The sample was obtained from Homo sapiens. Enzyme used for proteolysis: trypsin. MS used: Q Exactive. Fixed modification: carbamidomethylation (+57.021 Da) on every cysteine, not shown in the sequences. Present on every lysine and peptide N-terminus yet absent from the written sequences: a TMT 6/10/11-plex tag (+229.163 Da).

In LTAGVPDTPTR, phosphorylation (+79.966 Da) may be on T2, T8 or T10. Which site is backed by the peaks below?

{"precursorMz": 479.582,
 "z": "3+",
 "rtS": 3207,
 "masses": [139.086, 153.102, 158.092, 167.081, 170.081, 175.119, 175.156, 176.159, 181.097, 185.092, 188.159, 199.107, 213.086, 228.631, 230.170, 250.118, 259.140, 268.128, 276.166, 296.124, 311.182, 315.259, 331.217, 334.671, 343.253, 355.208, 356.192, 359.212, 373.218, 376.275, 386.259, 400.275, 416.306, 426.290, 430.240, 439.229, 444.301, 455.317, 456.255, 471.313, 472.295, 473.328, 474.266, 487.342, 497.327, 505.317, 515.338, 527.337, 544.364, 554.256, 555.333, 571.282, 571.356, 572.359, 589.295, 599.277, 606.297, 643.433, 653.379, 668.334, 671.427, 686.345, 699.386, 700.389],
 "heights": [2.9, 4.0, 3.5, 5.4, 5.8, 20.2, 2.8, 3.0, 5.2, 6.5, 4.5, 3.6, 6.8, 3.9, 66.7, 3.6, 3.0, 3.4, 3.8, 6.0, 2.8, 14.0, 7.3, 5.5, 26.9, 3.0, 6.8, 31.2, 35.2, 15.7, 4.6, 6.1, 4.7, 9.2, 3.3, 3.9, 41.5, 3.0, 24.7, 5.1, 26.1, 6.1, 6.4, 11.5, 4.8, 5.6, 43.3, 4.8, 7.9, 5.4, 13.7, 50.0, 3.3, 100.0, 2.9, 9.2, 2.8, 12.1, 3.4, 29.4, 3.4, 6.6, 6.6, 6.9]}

There is a fit between y2 at 276.166 and y3 at 373.218 and T8, and none between y2 at 276.166 and y3 at 373.218 and T10. Ion(s) b2 at 444.301, b3 at 515.338 and b4 at 572.359: match for T8, no match for T2. Result: site T8, LTAGVPDT[Phospho]PTR.

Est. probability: 0.99
Identified fragments:
158.092	y1-NH3
175.119	y1
181.097	PT-H2O internal
185.092	PD-CO internal
199.107	PT internal
213.086	PD internal
228.631	y4-H3PO4 2+
230.170	whole tag
259.140	y2-NH3
276.166	y2
315.259	a1
334.671	y6-H3PO4 2+
343.253	b1
355.208	y3-H2O
356.192	y3-NH3
373.218	y3
416.306	a2
426.290	b2-H2O
444.301	b2
456.255	y4-H3PO4
487.342	a3
497.327	b3-H2O
515.338	b3
544.364	a4
571.282	y5-H3PO4
572.359	b4
643.433	a5
668.334	y6-H3PO4
671.427	b5